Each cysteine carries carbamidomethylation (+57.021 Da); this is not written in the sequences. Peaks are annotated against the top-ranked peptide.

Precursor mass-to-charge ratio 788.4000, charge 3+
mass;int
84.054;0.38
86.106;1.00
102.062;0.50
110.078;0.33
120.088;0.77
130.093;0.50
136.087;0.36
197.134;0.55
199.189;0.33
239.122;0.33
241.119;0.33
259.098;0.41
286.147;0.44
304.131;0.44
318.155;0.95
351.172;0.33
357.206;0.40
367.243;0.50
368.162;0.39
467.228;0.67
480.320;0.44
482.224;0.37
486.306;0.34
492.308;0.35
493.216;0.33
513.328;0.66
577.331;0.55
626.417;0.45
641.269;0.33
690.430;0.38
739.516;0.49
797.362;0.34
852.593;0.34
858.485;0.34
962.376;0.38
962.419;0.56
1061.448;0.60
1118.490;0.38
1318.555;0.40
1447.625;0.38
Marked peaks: 577.331 y5; 690.430 y6 +L; 962.419 b8; 1061.448 b9 +V; 1118.490 b10 +G; 1318.555 b12 +AE; 1447.625 b13 +E; 626.417 y6-CH4SO; 739.516 y7-CH4SO; 852.593 y8-CH4SO; 304.131 b3-H2O; 368.162 int. THE; 467.228 int. THEV
Proposed peptides:
* SSFCITHEVGAEEILLGM[+15.9949]LLK | fairly confident, 90%
Modified residues: oxidation on M18
Formula: C104H171N25O33S2
Theoretical neutral mass: 2362.1913 Da
Error: -5.5 ppm
Matched intensity: 33%
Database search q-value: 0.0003
Precursor neutral mass: 2362.178 Da
Residues the ladder does not order: S1-E8, A11-E12, G17-K21

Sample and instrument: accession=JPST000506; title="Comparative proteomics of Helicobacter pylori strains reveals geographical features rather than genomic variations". Sample details: organism: Helicobacter pylori. The protease here was trypsin.